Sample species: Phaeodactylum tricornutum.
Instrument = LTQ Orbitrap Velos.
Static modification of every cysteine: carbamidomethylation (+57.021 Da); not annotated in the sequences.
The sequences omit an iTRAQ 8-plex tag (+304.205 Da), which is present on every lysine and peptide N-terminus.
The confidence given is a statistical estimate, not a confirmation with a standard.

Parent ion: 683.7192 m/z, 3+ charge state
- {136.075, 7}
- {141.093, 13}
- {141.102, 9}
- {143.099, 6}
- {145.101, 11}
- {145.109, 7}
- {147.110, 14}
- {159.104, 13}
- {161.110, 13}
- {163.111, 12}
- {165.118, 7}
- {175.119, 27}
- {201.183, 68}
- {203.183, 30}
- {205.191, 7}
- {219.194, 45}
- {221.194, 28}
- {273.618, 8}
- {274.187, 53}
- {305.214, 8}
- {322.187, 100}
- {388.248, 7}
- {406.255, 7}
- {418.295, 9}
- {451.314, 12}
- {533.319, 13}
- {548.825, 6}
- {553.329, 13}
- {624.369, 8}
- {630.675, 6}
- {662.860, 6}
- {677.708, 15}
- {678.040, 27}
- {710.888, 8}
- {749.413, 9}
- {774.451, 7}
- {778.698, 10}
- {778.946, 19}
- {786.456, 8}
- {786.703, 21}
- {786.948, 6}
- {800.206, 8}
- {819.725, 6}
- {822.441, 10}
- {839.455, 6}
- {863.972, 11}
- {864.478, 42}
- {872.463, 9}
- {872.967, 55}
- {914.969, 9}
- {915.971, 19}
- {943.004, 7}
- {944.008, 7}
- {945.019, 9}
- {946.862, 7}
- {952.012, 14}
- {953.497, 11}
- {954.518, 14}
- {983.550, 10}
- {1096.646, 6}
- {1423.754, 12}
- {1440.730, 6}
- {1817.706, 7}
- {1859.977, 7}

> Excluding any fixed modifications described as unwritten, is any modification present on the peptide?
No, none to report.

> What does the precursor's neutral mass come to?
2048.136 Da = 3 × (m/z − 1.00728).

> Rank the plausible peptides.
#1 TFATNNINKDFR	very high, 99%

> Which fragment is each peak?
y1 = 175.119; cleaved tag = 305.214; y2 = 322.187; b1 = 406.255; y6²⁺ = 548.825; b2 = 553.329; b3 = 624.369; y8²⁺ = 662.860; p-H2O³⁺ = 677.708; p-NH3³⁺ = 678.040; y11²⁺ = 822.441; b5 = 839.455; b10²⁺ = 864.478; b6 = 953.497; y5 = 983.550; y6 = 1096.646

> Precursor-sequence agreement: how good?
The calculated m/z is 683.7161, so the error is +4.5 ppm.

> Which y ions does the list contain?
y1, y2, y5, y6, y8 and y11.

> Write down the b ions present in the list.
b1, b2, b3, b5, b6 and b10.